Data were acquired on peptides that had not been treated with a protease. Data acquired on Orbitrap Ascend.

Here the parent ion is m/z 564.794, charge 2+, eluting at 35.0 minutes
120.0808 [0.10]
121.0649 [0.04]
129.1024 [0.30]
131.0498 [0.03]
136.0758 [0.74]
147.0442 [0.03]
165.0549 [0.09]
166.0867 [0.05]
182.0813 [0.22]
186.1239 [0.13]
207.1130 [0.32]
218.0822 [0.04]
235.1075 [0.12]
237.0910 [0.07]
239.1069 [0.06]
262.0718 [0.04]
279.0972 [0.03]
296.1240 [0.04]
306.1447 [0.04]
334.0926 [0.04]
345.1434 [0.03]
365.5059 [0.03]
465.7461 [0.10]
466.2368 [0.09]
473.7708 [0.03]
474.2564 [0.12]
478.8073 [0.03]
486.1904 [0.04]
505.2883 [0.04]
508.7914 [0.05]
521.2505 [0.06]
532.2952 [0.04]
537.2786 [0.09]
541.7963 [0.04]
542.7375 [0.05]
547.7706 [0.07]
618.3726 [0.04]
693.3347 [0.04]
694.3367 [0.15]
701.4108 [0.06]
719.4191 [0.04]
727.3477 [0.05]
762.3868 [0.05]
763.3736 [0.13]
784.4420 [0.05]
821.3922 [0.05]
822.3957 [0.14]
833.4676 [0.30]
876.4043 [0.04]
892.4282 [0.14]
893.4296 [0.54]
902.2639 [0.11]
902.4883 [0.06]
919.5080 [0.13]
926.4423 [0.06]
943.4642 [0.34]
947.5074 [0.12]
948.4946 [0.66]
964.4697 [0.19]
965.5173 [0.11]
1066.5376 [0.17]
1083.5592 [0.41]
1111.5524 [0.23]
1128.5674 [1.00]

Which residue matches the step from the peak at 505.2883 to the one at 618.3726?
Here the gap is 113.0843, a match for leucine or isoleucine (L/I) with its residue mass of 113.0841.

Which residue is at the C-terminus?
Y, tyrosine.

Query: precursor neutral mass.
1127.573 Da, calculated as (m/z − 1.00728) × 2.

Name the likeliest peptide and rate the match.
GKYRITNNY [0.99]

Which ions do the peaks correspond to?
y1	182.0813
y2	296.1240
y7	943.4642
b2	186.1239
b4	505.2883
b5	618.3726
b6	719.4191
b7	833.4676
b8	947.5074
b8^2	474.2564
y2-NH3	279.0972
y6-H2O	762.3868
y6-NH3	763.3736
y7-NH3	926.4423
b6-H2O	701.4108
b8-NH3^2	465.7461
a8	919.5080
Y immonium	136.0758
Apparently also in the isolation window: YAAQNRQEF (2+, m/z 563.77): y1 166.0867, b2 235.1075, b3 306.1447, y5 693.3347, y6 821.3922, y7 892.4282